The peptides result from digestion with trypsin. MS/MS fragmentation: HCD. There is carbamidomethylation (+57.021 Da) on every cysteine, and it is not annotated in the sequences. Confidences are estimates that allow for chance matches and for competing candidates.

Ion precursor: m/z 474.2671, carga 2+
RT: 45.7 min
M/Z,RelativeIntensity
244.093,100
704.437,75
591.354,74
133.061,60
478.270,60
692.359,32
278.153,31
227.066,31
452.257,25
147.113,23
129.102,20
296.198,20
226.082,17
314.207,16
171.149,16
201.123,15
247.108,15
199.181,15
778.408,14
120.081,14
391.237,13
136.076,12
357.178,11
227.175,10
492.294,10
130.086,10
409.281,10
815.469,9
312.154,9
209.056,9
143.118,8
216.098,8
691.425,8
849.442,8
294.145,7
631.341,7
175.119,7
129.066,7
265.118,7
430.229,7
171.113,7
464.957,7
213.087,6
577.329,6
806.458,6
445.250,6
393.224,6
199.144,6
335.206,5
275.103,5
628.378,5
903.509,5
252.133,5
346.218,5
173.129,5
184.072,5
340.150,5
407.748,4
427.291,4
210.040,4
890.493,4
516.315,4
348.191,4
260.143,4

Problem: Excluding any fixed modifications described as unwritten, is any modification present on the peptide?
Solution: No modifications to list.

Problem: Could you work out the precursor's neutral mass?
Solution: 946.520 Da [(m/z − 1.00728) × 2].

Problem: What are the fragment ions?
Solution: y_1 +K 147.113 | y_2 +M 278.153 | y_3 +L 391.237 | y_4 +S 478.270 | y_5 +I 591.354 | y_6 +I 704.437 | b_2 +DQ 244.093 | b_3 +I 357.178 | y_1-H2O 129.102 | y_1-NH3 130.086 | y_2-H2O 260.143 | y_7-NH3 815.469 | y_7-H2O(2+) 407.748 | b_2-H2O 226.082 | b_2-NH3 227.066 | b_3-NH3 340.150 | a_2 216.098 | IS-CO internal 173.129 | II-CO internal 199.181 | IS internal 201.123 | II internal 227.175 | IIS-H2O internal 296.198 | IIS internal 314.207 | IISL internal 427.291 | ISLM internal 445.250

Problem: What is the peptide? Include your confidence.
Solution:
1. DQIISLMK (confidence 99%)

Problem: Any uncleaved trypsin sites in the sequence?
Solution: None.

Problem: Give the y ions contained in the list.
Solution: y1, y2, y3, y4, y5 and y6.